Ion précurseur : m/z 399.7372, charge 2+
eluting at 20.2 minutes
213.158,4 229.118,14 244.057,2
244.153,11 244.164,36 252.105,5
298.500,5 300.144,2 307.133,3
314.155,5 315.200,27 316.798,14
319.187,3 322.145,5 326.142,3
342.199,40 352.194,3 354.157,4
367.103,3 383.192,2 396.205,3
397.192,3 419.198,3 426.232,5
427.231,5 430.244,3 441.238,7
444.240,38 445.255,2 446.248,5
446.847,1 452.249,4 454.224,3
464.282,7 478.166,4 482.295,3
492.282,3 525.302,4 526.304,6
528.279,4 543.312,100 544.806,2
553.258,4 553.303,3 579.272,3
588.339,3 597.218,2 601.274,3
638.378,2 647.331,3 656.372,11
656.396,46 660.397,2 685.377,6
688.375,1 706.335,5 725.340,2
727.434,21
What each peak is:
y2	244.164
y3	315.200
y4	444.240
y5	543.312
y6	656.396
y7	727.434
y4-H2O	426.232
y5-H2O	525.302
y6-H2O	638.378
internal IV	213.158
internal VE	229.118
internal IVE	342.199
Candidates: {"AAIVEAPK": "99%"}
Mods: none
Error: -6.1 ppm
Bond coverage: 6 of 7
From protein: Chaperonin GroEL (groEL, B8H163)
Protein's organism: Caulobacter vibrioides
Precursor neutral mass: 797.460 Da
Specificity: one end was not made by the enzyme
Order not fixed by the main ion series: P7-K8

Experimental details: Derived from Caulobacter vibrioides NA1000. Recorded for this sample: strain: NA1000; medium: PYE. The proteins underwent trypsin digestion. Instrument used: timsTOF Pro.